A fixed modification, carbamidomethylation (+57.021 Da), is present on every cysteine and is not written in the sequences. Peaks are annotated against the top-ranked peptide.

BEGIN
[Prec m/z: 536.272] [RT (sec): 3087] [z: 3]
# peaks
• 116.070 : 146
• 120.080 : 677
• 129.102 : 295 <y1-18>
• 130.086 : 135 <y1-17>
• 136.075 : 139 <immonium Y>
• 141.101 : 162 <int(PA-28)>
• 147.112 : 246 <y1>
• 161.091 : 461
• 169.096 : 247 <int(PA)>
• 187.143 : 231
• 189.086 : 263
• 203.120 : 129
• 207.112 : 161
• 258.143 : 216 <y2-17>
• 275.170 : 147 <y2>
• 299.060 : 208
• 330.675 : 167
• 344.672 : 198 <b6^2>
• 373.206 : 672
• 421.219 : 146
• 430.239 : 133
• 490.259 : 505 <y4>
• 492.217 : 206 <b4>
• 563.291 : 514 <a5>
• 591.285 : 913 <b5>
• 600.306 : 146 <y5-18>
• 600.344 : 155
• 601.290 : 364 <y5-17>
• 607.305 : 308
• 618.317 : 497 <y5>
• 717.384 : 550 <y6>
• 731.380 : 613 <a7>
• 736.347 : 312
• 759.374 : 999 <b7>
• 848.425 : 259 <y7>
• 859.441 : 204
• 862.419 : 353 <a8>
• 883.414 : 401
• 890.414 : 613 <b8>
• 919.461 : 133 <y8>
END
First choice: DRYGVPAMVQSQQK
Reliability: 99%
Modifications: none | Formula: C68H111N21O22S | Bond coverage: 9 of 13 | Source protein: Aspartate--tRNA ligase, cytoplasmic (DARS1, A0A671XKG4) | Residues: 57-70 | Observed mass: 1605.794 Da | Order taken from the database: D1-G4, S11-Q12
Another precursor seems to contribute: TSFESFPEK, charge 2, m/z 536.25; its peaks: b2 189.086, y3 373.206, y5 607.305, y6 736.347, y7 883.414

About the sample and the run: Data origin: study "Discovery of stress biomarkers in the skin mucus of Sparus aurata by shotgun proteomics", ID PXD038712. Species: Sparus aurata. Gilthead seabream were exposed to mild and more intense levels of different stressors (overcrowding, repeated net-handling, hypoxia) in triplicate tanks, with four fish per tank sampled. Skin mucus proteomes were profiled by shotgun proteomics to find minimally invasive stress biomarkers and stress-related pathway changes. Recorded for this sample: material: skin mucus; treatment: hypoxia. Cleavage enzyme: trypsin. Measurements were performed with Q Exactive as the instrument.